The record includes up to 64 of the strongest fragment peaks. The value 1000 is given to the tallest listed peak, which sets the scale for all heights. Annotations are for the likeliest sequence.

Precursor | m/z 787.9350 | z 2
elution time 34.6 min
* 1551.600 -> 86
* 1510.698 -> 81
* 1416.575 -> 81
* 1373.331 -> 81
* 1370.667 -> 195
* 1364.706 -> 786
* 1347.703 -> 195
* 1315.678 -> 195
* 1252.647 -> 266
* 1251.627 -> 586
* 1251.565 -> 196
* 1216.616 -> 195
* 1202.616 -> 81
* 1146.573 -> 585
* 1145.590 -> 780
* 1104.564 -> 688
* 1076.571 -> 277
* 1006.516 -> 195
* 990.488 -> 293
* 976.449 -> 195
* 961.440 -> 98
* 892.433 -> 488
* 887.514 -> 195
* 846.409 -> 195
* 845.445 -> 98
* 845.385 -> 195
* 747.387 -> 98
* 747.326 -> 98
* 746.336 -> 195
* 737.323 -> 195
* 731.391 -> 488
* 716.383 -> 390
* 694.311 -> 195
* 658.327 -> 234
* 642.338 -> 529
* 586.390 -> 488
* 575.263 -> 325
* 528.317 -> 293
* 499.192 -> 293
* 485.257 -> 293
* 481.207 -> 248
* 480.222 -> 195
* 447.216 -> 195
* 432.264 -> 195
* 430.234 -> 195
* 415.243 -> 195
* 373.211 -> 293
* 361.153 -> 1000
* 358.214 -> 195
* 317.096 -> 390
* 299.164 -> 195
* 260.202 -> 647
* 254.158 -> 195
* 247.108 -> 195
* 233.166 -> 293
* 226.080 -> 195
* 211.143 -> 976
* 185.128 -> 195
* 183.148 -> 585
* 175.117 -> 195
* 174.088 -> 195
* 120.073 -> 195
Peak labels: 586.39 [y5], 887.51 [y8 +TEA], 1104.56 [y10 +GC(+57.02)], 1251.63 [y11 +F], 1364.71 [y12 +L], 731.39 [y13^2 +P], 211.14 [b2 +LP], 528.32 [b5 +LFG], 1216.62 [b11], 1315.68 [b12 +V], 1347.70 [y12-NH3], 183.15 [a2], 575.26 [int PLFGC(+57.02)]
Proposed sequence: LPLFGC(+57.02)TEAVQVLK
Probability correct: 0.99
PTMs: carbamidomethylation on C6 | Chemical formula: C72H119N17O20S | Explained intensity: 32% | Bonds covered: 9 of 13 | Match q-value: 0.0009

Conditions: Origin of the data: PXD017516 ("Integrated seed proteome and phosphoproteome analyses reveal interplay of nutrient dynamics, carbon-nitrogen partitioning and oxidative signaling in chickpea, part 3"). This sample is of Cicer arietinum origin. Experimental condition: material: seed; extract: TiO2 phosphopeptide enrichment. Cleavage enzyme: trypsin. The mass spectrometer was TripleTOF 6600.